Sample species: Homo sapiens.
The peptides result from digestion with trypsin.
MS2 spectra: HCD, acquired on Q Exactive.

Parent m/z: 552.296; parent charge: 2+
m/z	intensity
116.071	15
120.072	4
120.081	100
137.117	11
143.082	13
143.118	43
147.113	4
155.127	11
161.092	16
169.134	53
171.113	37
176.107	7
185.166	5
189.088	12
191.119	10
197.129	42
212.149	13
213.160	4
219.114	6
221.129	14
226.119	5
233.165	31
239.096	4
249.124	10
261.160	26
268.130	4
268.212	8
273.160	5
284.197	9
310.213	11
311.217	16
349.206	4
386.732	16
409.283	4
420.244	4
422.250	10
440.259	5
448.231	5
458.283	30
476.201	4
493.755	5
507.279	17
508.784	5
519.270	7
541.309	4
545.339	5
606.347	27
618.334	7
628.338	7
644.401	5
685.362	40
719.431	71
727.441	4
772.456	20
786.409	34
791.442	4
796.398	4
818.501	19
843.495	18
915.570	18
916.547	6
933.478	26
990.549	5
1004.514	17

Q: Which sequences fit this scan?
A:
  VAFTGSTEVGK[+8.0142] [0.99]

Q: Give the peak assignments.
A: [(155.127, "y1 +K[+8.0142]"), (212.149, "y2 +G"), (311.217, "y3 +V"), (440.259, "y4 +E"), (541.309, "y5 +T"), (628.338, "y6 +S"), (685.362, "y7 +G"), (786.409, "y8 +T"), (933.478, "y9 +F"), (1004.514, "y10 +A"), (171.113, "b2 +VA"), (137.117, "y1-18"), (422.250, "y4-18"), (493.755, "y10-18(2+)"), (143.118, "a2"), (120.081, "Imm-F")]

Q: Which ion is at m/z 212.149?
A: What appears at m/z 212.149 is y2, namely the last 2 residues (GK), charge 1+.

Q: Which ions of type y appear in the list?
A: y1, y2, y3, y4, y5, y6, y7, y8, y9 and y10.